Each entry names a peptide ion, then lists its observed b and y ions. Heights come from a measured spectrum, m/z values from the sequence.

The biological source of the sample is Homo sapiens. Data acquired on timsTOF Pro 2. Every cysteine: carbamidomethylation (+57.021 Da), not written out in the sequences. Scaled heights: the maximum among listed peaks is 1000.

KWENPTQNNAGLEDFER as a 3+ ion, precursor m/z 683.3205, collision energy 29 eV
304.162, int 81 (y2)
315.182, int 95 (b2)
378.687, int 226 (b6 2+)
404.695, int 190 (y6 2+)
433.206, int 215 (y7 2+)
444.224, int 207 (b3)
451.230, int 120 (y3)
499.738, int 240 (b8 2+)
525.746, int 134 (y9 2+)
556.760, int 299 (b9 2+)
558.267, int 293 (b4)
566.257, int 159 (y4)
582.768, int 159 (y10 2+)
592.278, int 480 (b10 2+)
620.789, int 265 (b11 2+)
646.797, int 137 (y11 2+)
655.320, int 162 (b5)
677.331, int 316 (b12 2+)
695.299, int 754 (y5)
697.321, int 179 (y12 2+)
741.852, int 218 (b13 2+)
745.847, int 131 (y13 2+)
756.367, int 154 (b6)
799.366, int 137 (b14 2+)
802.869, int 251 (y14 2+)
808.384, int 221 (y6)
865.405, int 1000 (y7)
867.390, int 341 (y15 2+)
872.900, int 142 (b15 2+)
884.426, int 117 (b7)
936.442, int 221 (y8)
937.421, int 73 (b16 2+)
998.469, int 173 (b8)
1050.485, int 145 (y9)
1112.512, int 159 (b9)
1164.528, int 89 (y10)
1183.549, int 117 (b10)
1240.571, int 184 (b11)
1292.587, int 98 (y11)

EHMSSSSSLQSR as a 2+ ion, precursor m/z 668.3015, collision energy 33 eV
267.109, int 872 (b2)
390.210, int 971 (y3)
398.149, int 628 (b3)
485.181, int 357 (b4)
590.326, int 343 (y5)
659.245, int 757 (b6)
677.358, int 286 (y6)
764.390, int 329 (y7)
851.422, int 814 (y8)
938.454, int 329 (y9)
1069.494, int 1000 (y10)

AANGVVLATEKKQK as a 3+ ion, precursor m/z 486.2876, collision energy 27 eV
266.184, int 110 (y4 2+)
275.171, int 100 (y2)
314.146, int 137 (b4)
381.229, int 237 (y6 2+)
416.748, int 379 (y7 2+)
473.290, int 170 (y8 2+)
512.283, int 142 (b6)
522.824, int 568 (y9 2+)
531.361, int 209 (y4)
572.358, int 207 (y10 2+)
591.846, int 244 (b12 2+)
600.869, int 367 (y11 2+)
625.367, int 237 (b7)
655.875, int 150 (b13 2+)
657.891, int 1000 (y12 2+)
660.404, int 145 (y5)
693.409, int 594 (y13 2+)
761.452, int 269 (y6)
832.489, int 224 (y7)
945.573, int 229 (y8)
1044.641, int 289 (y9)
1054.589, int 60 (b11)
1143.710, int 70 (y10)
1200.731, int 85 (y11)

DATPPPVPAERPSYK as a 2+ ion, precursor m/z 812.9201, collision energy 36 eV
579.277, int 488 (b6)
650.362, int 643 (y5)
947.495, int 1000 (y8)
1143.616, int 333 (y10)
1240.668, int 238 (y11)

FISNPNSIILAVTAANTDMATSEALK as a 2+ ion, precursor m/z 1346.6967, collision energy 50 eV
462.235, int 465 (b4)
547.309, int 512 (y5)
648.356, int 523 (y6)
719.393, int 709 (y7)
760.362, int 349 (b7)
850.434, int 1000 (y8)
873.446, int 907 (b8)
965.461, int 267 (y9)
986.531, int 814 (b9)
1066.509, int 151 (y10)
1099.615, int 896 (b10)
1170.652, int 465 (b11)
1251.589, int 151 (y12)
1269.720, int 279 (b12)
1322.626, int 640 (y13)
1370.768, int 500 (b13)
1423.673, int 907 (y14)
1512.842, int 128 (b15)

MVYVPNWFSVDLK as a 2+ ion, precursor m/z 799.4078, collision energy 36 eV
231.116, int 660 (b2)
394.180, int 1000 (b3)
493.248, int 403 (b4)
561.324, int 250 (y5)
708.393, int 514 (y6)
890.423, int 278 (b7)
1008.515, int 236 (y8)
1105.568, int 576 (y9)
1204.636, int 424 (y10)
1367.699, int 160 (y11)

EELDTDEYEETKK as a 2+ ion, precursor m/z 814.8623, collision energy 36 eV
376.255, int 341 (y3)
487.203, int 561 (b4)
505.298, int 417 (y4)
588.251, int 470 (b5)
634.341, int 151 (y5)
703.278, int 364 (b6)
797.404, int 1000 (y6)
832.321, int 500 (b7)
926.447, int 477 (y7)
995.384, int 553 (b8)
1041.474, int 174 (y8)
1124.427, int 167 (b9)
1142.521, int 795 (y9)
1257.548, int 417 (y10)
1370.632, int 348 (y11)